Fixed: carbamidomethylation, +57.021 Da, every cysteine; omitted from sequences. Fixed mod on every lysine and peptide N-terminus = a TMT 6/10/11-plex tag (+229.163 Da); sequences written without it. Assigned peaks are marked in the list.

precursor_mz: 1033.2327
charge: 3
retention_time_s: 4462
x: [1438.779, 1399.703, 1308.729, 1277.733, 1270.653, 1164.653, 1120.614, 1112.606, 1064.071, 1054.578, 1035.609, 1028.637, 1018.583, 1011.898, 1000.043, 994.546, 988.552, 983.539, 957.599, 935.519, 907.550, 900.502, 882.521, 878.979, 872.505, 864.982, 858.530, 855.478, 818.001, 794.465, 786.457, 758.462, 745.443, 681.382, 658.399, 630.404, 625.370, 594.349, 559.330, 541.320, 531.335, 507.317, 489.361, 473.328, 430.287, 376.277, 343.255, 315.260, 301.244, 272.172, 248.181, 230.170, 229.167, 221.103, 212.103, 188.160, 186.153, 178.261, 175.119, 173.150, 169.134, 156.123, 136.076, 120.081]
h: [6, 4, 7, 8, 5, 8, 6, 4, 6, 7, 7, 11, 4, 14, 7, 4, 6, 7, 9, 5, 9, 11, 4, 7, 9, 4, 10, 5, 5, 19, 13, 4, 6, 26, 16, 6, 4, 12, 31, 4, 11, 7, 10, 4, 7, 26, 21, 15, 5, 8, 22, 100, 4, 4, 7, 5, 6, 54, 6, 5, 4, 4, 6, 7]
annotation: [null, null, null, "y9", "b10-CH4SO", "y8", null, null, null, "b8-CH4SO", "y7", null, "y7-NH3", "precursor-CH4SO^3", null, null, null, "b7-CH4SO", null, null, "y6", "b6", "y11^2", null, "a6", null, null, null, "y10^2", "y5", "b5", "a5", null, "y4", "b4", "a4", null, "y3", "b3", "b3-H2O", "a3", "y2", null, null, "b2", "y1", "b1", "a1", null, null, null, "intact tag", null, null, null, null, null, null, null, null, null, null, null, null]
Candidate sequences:
1. LSEVQNM[+15.9949]ASEEKLEQLLSSMK (very strong, 99%)
Monoisotopic mass: 3096.6655 Da; Precursor error: +3.5 ppm; Explained intensity: 60%; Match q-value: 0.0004; Neutral mass: 3096.676 Da; Order not fixed by the main ion series: M7-E10

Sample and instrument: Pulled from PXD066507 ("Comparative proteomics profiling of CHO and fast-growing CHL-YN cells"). Species sampled: Cricetulus griseus. Sample details: tmt channels: CHO-K1-IgG cells, CHL-YN-IgG cells, lung tissue (triplicates); fraction: 24. The sample was digested using trypsin. Instrument: Orbitrap Fusion Lumos, HCD.